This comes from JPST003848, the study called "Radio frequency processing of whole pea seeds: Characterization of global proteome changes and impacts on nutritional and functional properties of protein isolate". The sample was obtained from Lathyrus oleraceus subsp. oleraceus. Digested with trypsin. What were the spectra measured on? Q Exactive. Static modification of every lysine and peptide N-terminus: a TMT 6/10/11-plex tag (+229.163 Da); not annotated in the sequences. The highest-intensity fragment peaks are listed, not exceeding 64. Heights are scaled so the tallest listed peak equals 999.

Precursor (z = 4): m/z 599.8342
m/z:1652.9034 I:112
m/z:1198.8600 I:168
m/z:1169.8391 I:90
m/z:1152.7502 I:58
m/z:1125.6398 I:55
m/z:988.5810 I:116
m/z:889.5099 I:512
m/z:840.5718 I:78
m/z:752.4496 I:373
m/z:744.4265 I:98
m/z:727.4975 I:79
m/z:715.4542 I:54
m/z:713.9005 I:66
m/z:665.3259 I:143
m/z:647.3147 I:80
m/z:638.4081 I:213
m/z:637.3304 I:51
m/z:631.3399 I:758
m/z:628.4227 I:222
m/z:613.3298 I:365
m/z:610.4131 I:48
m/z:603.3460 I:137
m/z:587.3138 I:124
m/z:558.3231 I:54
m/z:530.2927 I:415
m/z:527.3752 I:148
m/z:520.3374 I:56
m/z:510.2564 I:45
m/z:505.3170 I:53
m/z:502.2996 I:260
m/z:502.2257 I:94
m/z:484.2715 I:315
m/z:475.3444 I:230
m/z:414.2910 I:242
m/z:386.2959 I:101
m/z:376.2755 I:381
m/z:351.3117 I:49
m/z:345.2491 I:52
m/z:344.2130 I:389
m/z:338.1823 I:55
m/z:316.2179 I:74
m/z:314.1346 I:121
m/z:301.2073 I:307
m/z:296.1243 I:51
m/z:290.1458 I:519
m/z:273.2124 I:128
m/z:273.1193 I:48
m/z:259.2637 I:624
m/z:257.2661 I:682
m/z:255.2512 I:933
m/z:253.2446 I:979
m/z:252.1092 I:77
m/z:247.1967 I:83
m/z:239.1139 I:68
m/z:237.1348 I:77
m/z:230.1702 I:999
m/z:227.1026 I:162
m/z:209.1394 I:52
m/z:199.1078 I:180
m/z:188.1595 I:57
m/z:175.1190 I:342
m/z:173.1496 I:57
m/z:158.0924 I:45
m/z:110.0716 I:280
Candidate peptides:
1) NWTIPESLTHVHNYVK (99%)
Mods: only the fixed ones
Molecular formula: C105[13C]8H172N26[15N]2O29
Calculated monoisotopic mass: 2395.3054 Da
Intensity explained: 45%
Cleavages seen: 12 of 15
Protein: Glutathione S-transferase dhar2 (KIW84_066386, A0A9D5ADR7)
Species: Pisum sativum
Order not fixed by the main ion series: P5-E6, S7-T9
Explained peaks: 230.1702 whole tag; 631.3399 b3; 889.5099 y5; 530.2927 b2; 344.2130 b1; 376.2755 y1; 752.4496 y4; 613.3298 b3-H2O; 110.0716 imm. H; 502.2996 a2; 475.3444 y2; 638.4081 y3; 665.3259 PESLTH internal; 603.3460 a3; 314.1346 PES internal; 988.5810 y6; 1652.9034 y12; 744.4265 b4; 316.2179 a1; 713.9005 y10^2; 338.1823 THV internal; 1125.6398 y7; 296.1243 PES-H2O internal